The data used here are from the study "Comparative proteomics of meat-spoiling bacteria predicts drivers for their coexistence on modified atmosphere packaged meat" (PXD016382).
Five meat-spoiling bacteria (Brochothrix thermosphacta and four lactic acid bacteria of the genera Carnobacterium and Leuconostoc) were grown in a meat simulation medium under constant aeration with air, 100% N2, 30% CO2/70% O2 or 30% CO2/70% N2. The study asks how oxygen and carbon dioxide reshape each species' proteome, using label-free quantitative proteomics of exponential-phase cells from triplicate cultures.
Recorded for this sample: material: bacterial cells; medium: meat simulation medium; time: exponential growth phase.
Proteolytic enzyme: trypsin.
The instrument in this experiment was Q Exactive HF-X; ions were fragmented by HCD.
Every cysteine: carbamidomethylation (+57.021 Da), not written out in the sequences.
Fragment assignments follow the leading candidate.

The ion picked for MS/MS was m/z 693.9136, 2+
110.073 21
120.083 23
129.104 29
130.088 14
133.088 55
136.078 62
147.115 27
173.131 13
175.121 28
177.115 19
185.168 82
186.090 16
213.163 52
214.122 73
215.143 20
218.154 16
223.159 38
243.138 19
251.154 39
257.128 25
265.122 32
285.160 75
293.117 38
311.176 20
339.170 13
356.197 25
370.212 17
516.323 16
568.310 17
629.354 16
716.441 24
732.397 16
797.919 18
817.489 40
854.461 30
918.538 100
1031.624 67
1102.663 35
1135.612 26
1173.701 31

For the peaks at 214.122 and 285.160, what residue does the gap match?
The match is alanine (A): gap 71.038, residue mass 71.037.

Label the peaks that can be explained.
y1 = 175.121 | y4 = 516.323 | y6 = 716.441 | y7 = 817.489 | y8 = 918.538 | y9 = 1031.624 | y10 = 1102.663 | y11 = 1173.701 | b2 = 214.122 | b3 = 285.160 | b4 = 356.197 | b4-NH3 = 339.170 | int. NA = 186.090 | int. LT = 215.143 | int. NAA = 257.128 | int. NAAL = 370.212

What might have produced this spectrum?
VNAALTTSILIDR
Conf.: secure

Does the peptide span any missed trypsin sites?
Missed sites: 0.

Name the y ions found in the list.
y1, y4, y6, y7, y8, y9, y10 and y11.

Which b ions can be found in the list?
b2, b3 and b4.